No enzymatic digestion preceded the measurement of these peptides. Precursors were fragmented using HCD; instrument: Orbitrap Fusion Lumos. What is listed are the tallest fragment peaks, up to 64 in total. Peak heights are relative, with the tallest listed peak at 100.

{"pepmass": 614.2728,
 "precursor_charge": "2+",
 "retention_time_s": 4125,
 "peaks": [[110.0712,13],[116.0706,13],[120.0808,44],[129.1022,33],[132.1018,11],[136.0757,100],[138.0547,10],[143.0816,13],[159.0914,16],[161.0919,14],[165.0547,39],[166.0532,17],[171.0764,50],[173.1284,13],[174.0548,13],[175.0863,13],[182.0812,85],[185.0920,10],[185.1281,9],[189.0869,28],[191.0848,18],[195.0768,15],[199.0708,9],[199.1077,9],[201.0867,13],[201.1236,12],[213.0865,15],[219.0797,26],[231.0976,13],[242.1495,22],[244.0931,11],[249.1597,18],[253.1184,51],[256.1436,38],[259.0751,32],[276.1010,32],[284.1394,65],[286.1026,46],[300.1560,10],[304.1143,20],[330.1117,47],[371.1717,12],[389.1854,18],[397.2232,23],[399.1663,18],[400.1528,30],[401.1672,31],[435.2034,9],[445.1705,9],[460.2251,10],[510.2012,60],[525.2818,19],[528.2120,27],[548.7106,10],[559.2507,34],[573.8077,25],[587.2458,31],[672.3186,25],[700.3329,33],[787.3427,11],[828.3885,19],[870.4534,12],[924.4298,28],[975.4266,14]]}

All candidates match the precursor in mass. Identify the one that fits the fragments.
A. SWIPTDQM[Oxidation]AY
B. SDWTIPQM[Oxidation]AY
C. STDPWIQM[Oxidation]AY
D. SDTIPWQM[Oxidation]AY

C, peptide STDPWIQM[Oxidation]AY. Matched ions (b and y): 7 for A, 7 for B, 12 for C and 9 for D.

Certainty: 0.99
Ions assigned:
| m/z | ion |
|---|---|
| 182.0812 | y_1 +Y |
| 253.1184 | y_2 +A |
| 400.1528 | y_3 +M[Oxidation] |
| 528.2120 | y_4 +Q |
| 924.4298 | y_7 +PWI |
| 189.0869 | b_2 +ST |
| 304.1143 | b_3 +D |
| 401.1672 | b_4 +P |
| 587.2458 | b_5 +W |
| 700.3329 | b_6 +I |
| 828.3885 | b_7 +Q |
| 975.4266 | b_8 +M[Oxidation] |
| 510.2012 | y_4-H2O |
| 171.0764 | b_2-H2O |
| 286.1026 | b_3-H2O |
| 161.0919 | a_2 |
| 559.2507 | a_5 |
| 389.1854 | int(IQM[Oxidation]) |
| 397.2232 | int(PWI) |
| 399.1663 | int(DPW) |
| 460.2251 | int(IQM[Oxidation]A) |
| 525.2818 | int(PWIQ) |
| 672.3186 | int(PWIQM[Oxidation]) |
| 136.0757 | immonium Y |
| 159.0914 | immonium W |